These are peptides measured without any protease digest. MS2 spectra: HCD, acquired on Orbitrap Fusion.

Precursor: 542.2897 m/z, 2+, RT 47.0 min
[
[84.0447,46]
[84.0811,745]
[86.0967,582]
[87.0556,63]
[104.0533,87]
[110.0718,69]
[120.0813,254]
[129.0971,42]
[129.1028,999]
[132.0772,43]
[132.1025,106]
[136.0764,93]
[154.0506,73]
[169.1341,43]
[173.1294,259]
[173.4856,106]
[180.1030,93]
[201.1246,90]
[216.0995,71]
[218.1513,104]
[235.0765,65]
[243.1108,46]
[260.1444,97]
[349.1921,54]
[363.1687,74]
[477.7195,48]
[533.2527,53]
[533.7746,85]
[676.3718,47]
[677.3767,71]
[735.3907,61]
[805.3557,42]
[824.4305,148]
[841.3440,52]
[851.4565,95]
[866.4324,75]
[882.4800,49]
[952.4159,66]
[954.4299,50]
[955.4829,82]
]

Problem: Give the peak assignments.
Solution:
218.1513 y2 +KA
349.1921 y3 +M
955.4829 y8
260.1444 b2 +KM
735.3907 b6
866.4324 b7 +M
201.1246 y2-NH3
533.7746 parent-NH3++
363.1687 TNF internal
84.0811 imm(K-NH3)
86.0967 imm(L/I)
87.0556 imm(N)
104.0533 imm(M)
120.0813 imm(F)

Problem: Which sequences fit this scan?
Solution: KMTNFIMKA
Posterior probability: 99%
Alternative assignments: n/a